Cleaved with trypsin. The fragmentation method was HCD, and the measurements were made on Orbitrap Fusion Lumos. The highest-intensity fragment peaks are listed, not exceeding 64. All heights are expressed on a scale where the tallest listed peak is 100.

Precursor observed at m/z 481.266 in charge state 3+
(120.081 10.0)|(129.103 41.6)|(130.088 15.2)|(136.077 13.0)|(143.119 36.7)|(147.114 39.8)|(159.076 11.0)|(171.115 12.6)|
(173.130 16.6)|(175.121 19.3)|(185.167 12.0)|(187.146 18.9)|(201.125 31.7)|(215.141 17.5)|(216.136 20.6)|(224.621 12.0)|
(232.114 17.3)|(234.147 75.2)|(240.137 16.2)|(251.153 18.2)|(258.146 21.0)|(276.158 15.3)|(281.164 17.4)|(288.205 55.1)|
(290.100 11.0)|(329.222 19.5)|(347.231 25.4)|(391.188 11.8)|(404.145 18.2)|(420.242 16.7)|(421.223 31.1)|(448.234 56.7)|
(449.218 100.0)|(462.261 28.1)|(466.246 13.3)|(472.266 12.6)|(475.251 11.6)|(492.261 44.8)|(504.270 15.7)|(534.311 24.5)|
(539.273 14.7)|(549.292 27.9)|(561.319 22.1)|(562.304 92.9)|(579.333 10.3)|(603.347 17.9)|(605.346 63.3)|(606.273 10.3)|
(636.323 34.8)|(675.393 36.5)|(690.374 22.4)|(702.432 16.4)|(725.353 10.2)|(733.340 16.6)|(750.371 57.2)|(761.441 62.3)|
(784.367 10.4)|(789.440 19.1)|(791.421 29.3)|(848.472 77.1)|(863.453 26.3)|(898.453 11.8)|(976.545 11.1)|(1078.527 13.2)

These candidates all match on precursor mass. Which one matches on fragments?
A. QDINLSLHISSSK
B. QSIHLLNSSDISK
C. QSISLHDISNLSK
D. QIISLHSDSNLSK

B

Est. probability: 99%
Peak labels: {"129.103": "y1-H2O", "130.088": "y1-NH3", "147.114": "y1", "216.136": "y2-H2O", "224.621": "b4-H2O++", "234.147": "y2", "251.153": "internal IH", "281.164": "b5-H2O++", "290.100": "internal SSD", "329.222": "y3-H2O", "347.231": "y3", "404.145": "internal NSSD", "448.234": "b4-H2O", "449.218": "b4-NH3", "462.261": "y4", "466.246": "b4", "539.273": "b10-H2O++", "549.292": "y5", "561.319": "b5-H2O", "562.304": "b5-NH3", "579.333": "b5", "636.323": "y6", "675.393": "b6-NH3", "733.340": "y7-NH3", "750.371": "y7", "789.440": "b7-NH3", "863.453": "y8", "976.545": "y9", "1078.527": "b10-NH3"}
Likely interfering peptide: ISGVIGPYR, 2+, precursor 481.28. Ions: y1 175.121, b2 201.125, b3 258.146, y4 492.261, y5 605.346, y7 761.441, y8 848.472